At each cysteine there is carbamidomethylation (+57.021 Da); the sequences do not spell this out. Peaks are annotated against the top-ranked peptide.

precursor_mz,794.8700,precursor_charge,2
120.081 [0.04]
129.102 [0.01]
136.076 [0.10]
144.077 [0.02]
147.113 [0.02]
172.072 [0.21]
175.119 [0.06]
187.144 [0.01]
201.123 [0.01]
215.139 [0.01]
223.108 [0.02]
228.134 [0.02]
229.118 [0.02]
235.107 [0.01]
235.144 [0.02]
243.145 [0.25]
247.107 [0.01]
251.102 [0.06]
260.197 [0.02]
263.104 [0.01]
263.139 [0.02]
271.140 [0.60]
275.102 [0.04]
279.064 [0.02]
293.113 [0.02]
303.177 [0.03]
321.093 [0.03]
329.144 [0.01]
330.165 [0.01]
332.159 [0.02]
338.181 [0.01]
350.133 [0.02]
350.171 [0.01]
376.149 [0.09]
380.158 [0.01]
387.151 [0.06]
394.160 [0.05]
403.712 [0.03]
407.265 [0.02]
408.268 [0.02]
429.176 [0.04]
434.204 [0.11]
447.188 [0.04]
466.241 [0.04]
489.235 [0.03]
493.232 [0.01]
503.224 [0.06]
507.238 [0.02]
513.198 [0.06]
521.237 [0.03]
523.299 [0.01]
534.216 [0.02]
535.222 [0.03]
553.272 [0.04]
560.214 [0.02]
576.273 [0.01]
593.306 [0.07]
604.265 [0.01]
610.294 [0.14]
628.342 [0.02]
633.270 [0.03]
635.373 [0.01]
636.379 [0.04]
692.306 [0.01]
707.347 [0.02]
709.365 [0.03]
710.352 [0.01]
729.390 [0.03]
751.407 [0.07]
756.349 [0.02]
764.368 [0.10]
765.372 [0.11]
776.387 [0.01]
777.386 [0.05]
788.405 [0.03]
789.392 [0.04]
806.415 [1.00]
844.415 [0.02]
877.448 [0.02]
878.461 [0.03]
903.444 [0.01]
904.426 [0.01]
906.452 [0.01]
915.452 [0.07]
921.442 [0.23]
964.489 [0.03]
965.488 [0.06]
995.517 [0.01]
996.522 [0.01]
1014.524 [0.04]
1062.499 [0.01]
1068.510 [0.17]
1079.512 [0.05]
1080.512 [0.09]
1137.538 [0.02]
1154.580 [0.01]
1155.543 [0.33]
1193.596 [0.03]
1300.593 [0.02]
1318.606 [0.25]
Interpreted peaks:
| m/z | ion |
|---|---|
| 175.12 | y1 |
| 303.18 | y2 |
| 466.24 | y3 |
| 553.27 | y4 |
| 610.29 | y5 |
| 709.37 | y6 |
| 806.42 | y7 |
| 403.71 | y7 2+ |
| 921.44 | y8 |
| 1068.51 | y9 |
| 1155.54 | y10 |
| 1318.61 | y11 |
| 172.07 | b2 |
| 271.14 | b3 |
| 434.20 | b4 |
| 521.24 | b5 |
| 788.41 | y7-H2O |
| 789.39 | y7-NH3 |
| 1137.54 | y10-H2O |
| 1300.59 | y11-H2O |
| 503.22 | b5-H2O |
| 144.08 | a2 |
| 243.15 | a3 |
| 223.11 | int YS-CO |
| 235.11 | int SF |
| 235.14 | int VY-CO |
| 251.10 | int YS |
| 263.10 | int FD |
| 263.14 | int VY |
| 332.16 | int VYS-H2O |
| 350.13 | int SFD |
| 350.17 | int VYS |
| 447.19 | int SFDP |
| 513.20 | int YSFD |
| 120.08 | immonium F |
| 136.08 | immonium Y |
Top hit: [Carbamyl]-GAVYSFDPVGSYQR
Assignment confidence: 99%
Other candidates: nothing close
Modified residues: carbamylation on the N-terminus; Formula: C71H101N19O23; Calculated monoisotopic mass: 1587.7318 Da; Error: -4.0 ppm; Bonds covered: 12 of 13; Source protein: Proteasome subunit beta type-1 (PSMB1, P20618); Location: 147-160; Species: Homo sapiens; Order taken from the database: G1-A2

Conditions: The sample was prepared from Homo sapiens. Conditions of this sample: run type: fraction series; strain: HEK293; material: cells; fraction: 03. Protease used: trypsin. The experiment used HCD for fragmentation.